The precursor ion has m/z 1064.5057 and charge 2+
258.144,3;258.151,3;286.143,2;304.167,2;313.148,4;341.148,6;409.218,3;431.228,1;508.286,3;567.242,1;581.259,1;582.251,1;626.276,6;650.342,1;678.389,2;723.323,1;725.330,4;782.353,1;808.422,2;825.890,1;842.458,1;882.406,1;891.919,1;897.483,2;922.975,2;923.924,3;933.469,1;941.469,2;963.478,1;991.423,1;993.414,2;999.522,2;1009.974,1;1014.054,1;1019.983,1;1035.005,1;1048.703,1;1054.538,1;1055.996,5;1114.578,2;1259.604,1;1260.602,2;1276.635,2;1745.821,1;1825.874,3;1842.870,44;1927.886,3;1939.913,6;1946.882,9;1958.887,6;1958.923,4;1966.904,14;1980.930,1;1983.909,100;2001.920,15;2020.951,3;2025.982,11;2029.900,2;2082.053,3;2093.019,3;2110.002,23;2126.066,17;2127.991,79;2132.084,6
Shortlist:
* [+57.0215]-VEPENPEYNTGYAVVAYR: 70%
Labelled peaks: 258.14 is a2, 286.14 is b2, 409.22 is y3, 508.29 is y4, 626.28 is b5, 678.39 is y6, 723.32 is b6, 999.52 is y9, 1056.00 is parent-17^2, 1259.60 is y11-17, 1260.60 is y11-17 isotope, 1276.64 is y11, 1745.82 is y15, 1825.87 is y16-17, 1842.87 is y16, 2127.99 is parent

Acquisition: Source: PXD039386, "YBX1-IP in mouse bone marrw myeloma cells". The sample was sourced from Mus musculus. Sample details: material: bone marrow myeloma cells; treatment: immunoprecipitation with anti-YBX1 antibody; extract: YBX1 immunoprecipitate, in-gel trypsin digest. For digestion, trypsin was used. Instrument: Q Exactive HF, CID.